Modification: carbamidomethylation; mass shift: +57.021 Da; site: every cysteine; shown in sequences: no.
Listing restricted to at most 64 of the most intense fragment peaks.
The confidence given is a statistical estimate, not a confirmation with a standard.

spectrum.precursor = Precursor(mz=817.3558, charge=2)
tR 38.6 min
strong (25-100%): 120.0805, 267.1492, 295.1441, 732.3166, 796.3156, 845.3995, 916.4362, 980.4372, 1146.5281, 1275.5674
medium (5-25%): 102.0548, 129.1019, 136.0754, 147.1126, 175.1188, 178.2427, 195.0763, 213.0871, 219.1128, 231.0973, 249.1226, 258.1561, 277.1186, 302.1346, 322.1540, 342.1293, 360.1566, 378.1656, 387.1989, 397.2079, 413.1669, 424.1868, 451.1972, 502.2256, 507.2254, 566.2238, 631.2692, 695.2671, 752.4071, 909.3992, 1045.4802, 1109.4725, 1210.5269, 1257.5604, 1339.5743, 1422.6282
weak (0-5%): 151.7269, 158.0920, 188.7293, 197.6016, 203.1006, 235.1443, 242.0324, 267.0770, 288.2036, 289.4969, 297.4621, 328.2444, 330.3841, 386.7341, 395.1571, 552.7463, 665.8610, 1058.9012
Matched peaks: 267.1492: a2, 120.0805: Imm-F, 916.4362: y8-CH4SO, 295.1441: b2, 732.3166: y6-CH4SO, 1146.5281: y10-CH4SO, 845.3995: y7-CH4SO, 796.3156: y6, 1275.5674: y11-CH4SO, 980.4372: y8, 909.3992: y7, 1045.4802: y9-CH4SO, 277.1186: internal-FE, 695.2671: y5, 175.1188: y1, 231.0973: internal-ET, 424.1868: b3, 1109.4725: y9, 387.1989: y3-CH4SO, 631.2692: y5-CH4SO, 213.0871: internal-ET-H2O, 1210.5269: y10, 502.2256: y4-CH4SO, 1339.5743: y11, 378.1656: internal-FET, 451.1972: y3, 258.1561: y2-CH4SO, 360.1566: internal-FET-H2O, 302.1346: internal-TEA, 507.2254: b4-H2O, 322.1540: y2, 249.1226: internal-FE-CO, 566.2238: y4, 102.0548: Imm-E, 203.1006: internal-ET-CO, 158.0920: y1-NH3
Best hit: FFETEALTEDEM(ox)R
Certainty: 99%
Error: -0.4 ppm | Intensity explained: 83% | Cleavages seen: 11 of 12 | Observed mass: 1632.697 Da | Residues the ladder does not order: none

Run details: Derived from Prevotella intermedia ATCC 25611 = DSM 20706. The study characterises C-terminal glycosylation and signal cleavage of type IX secretion system cargo proteins in Prevotella intermedia, which carry short or long C-terminal signal domains. Membrane and outer membrane vesicle fractions were partially deglycosylated, separated by SDS-PAGE into gel segments and analysed by LC-MS/MS; culture fluid proteins below 10 kDa were analysed to locate cleavage sites. Recorded for this sample: strain: ATCC 25611; medium: brain-heart infusion and tryptic soy broth with hemin, vitamin K and cysteine; time: 24 h growth. Protease: trypsin. The instrument used was Orbitrap Fusion Lumos.